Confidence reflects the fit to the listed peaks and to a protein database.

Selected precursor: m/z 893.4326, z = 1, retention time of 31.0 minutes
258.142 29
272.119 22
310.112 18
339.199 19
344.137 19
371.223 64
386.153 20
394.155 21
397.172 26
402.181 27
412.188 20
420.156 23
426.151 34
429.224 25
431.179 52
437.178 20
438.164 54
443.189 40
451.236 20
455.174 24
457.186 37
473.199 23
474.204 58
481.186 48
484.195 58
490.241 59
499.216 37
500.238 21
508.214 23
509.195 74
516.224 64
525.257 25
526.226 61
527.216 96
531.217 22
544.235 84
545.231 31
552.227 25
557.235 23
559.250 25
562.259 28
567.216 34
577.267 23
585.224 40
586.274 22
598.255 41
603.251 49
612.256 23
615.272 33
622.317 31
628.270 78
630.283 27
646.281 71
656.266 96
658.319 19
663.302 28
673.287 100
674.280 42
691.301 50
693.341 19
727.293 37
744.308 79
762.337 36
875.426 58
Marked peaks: 622.317 (y(6)); 693.341 (y(7)); 272.119 (b(3)); 386.153 (b(4)); 443.189 (b(5)); 544.235 (b(6)); 691.301 (b(7)); 762.337 (b(8)); 426.151 (b(5)-NH3); 526.226 (b(6)-H2O); 527.216 (b(6)-NH3); 673.287 (b(7)-H2O); 674.280 (b(7)-NH3); 744.308 (b(8)-H2O); 663.302 (a(7)); 875.426 (prec-H2O); 545.231 (b(6) iso1)
Candidate sequences:
* AEANGTFAL (confidence 99%)
Modified residues: none
Calculated mass: 892.4290 Da
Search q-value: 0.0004
Species: Homo sapiens
Neutral mass: 892.425 Da

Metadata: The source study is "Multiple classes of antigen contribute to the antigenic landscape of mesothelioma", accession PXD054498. The biological material was derived from Homo sapiens. The sample: material: pleural effusion cells; clinical group: epithelioid malignant pleural mesothelioma; extract: HLA class I peptides (W6/32 immunoprecipitation). No protease step here; the peptides were measured undigested. The mass spectrometer was Bruker Daltonics timsTOF series.